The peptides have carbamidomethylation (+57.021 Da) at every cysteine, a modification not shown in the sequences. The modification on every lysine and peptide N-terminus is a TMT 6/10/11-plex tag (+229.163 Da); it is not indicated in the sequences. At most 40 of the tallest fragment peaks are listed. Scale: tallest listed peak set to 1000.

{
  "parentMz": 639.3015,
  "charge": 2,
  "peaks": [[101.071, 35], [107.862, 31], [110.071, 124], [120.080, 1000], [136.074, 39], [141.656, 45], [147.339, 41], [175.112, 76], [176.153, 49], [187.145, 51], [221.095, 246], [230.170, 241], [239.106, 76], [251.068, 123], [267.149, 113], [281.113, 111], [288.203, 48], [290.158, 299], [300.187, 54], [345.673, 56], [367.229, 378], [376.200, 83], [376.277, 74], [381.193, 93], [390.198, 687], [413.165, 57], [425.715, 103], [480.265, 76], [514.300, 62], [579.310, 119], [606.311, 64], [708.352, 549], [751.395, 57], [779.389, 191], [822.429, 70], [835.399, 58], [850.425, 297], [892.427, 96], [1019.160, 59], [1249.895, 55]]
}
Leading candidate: HPDEAAFFD
Posterior probability: 98%
Next best: nothing close
Modifications: only the fixed ones
Theoretical neutral mass: 1276.5927 Da
Precursor mass error: -3.3 ppm
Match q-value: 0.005
Protein: Fibrinogen alpha chain (FGA, P02671)
Position in protein: 513-521
Species: Homo sapiens
Precursor neutral mass: 1276.588 Da
Termini: one end was not made by the enzyme
Order taken from the database: P2-D3, F8-D9
Peak labels:
110.07: H immonium
120.08: F immonium
230.17: whole tag
281.11: y2
345.67: b4-H2O^2
367.23: b1
381.19: b5-H2O^2
390.20: b5^2
413.17: PDEA internal
425.72: b6^2
579.31: b3
708.35: b4
751.40: a5
779.39: b5
822.43: a6
850.43: b6

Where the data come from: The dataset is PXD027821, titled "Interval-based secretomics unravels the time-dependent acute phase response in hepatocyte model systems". The origin of the sample is Homo sapiens. Digestion was done with trypsin. Run on Q Exactive.